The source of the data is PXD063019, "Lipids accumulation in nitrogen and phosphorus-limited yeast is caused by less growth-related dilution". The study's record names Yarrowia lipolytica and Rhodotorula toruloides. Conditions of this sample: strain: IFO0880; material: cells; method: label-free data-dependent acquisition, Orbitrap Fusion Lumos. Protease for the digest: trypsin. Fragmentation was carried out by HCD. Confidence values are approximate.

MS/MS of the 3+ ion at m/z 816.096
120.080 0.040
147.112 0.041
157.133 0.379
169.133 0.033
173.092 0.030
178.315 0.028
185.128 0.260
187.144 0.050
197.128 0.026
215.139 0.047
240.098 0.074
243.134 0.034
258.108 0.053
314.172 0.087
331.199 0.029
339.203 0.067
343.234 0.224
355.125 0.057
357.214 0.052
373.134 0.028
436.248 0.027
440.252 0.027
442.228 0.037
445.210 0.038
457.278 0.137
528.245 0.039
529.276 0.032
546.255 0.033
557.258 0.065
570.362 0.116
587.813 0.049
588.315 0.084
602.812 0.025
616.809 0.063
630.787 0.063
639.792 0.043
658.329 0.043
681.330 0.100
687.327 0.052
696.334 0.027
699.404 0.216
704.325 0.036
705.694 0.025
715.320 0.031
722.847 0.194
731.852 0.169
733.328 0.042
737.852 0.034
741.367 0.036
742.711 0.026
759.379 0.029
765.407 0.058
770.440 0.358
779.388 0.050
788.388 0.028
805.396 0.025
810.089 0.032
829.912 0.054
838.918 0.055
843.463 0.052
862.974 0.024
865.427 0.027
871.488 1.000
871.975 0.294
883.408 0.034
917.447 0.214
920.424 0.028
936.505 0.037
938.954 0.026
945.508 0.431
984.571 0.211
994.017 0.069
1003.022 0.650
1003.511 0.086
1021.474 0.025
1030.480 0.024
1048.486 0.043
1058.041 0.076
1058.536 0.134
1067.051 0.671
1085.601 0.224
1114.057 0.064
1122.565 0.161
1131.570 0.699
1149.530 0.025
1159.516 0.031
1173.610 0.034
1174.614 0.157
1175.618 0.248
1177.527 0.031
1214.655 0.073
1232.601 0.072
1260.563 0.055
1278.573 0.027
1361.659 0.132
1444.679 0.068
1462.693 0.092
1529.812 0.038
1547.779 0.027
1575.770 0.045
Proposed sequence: ALEQDFGRPAFETITAEINPVK - toss-up, 60% / ALEQDFGRPAFETITAELNPVK - long shot, 30%
Precursor neutral mass: 2445.266 Da
What each peak is for the leading candidate: 871.49 y8, 1131.57 y20++, 1067.05 y19++, 1003.02 y18++, 945.51 y17++, 157.13 a2, 770.44 y7, 871.98 y16++, 185.13 b2, 343.23 y3, 699.40 y6, 917.45 b8, 984.57 y9, 722.85 b13-H2O++, 731.85 b13++, 1122.57 y20-H2O++, 457.28 y4, 1058.54 y19-NH3++, 1361.66 b12, 570.36 y5, 681.33 b12++, 1462.69 b13, 314.17 b3, 1058.04 y19-H2O++, 240.10 internal EQ-H2O, 1214.66 y11, 1232.60 b11, 994.02 y18-H2O++, 1444.68 b13-H2O, 557.26 b5, 616.81 b11++, 765.41 y14++, 355.13 internal EQD-H2O, 838.92 b15++, 829.91 b15-H2O++, 258.11 internal EQ, 843.46 y15++, 187.14 internal TI-CO, 779.39 b14-H2O++, 215.14 internal TI, 1575.77 b14, 147.11 y1, 120.08 imm F, 445.21 internal PAFE, 1529.81 y14, 442.23 b4, 936.51 y17-H2O++, 704.33 b6, 243.13 internal LE, 169.13 internal PV-CO, 546.26 internal PAFET, 810.09 precursor-H2O+++, 173.09 internal TA, 788.39 b14++, 373.13 internal EQD, 1547.78 a14, 436.25 y8++, 440.25 y4-NH3, 865.43 b16-H2O++, 197.13 internal PV, 938.95 b17++, 862.97 y16-H2O++